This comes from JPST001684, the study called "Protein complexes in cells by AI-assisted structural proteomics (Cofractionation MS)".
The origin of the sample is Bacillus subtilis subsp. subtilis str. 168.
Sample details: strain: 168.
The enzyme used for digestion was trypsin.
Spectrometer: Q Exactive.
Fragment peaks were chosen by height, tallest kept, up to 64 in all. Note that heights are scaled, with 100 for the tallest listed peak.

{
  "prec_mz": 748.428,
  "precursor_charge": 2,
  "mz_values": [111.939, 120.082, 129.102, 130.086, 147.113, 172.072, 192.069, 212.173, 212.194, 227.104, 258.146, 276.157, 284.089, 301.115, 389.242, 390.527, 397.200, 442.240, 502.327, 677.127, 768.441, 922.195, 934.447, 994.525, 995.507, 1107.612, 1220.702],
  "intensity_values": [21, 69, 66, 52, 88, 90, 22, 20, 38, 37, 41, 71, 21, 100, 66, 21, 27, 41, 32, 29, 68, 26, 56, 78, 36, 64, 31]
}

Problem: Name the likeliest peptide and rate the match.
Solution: GRIDLVNPEILEK, 0.99

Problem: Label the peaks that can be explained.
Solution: 147.11 -> y1; 994.53 -> b9; 276.16 -> y2; 768.44 -> b7; 389.24 -> y3; 129.10 -> y1-H2O; 1107.61 -> b10; 130.09 -> y1-NH3; 258.15 -> y2-H2O; 442.24 -> b4; 227.10 -> int. PE; 502.33 -> y4; 1220.70 -> b11

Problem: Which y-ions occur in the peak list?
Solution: y1, y2, y3 and y4.

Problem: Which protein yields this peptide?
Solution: Peptide deformylase 1 (defA, P94462), residues 68 to 80.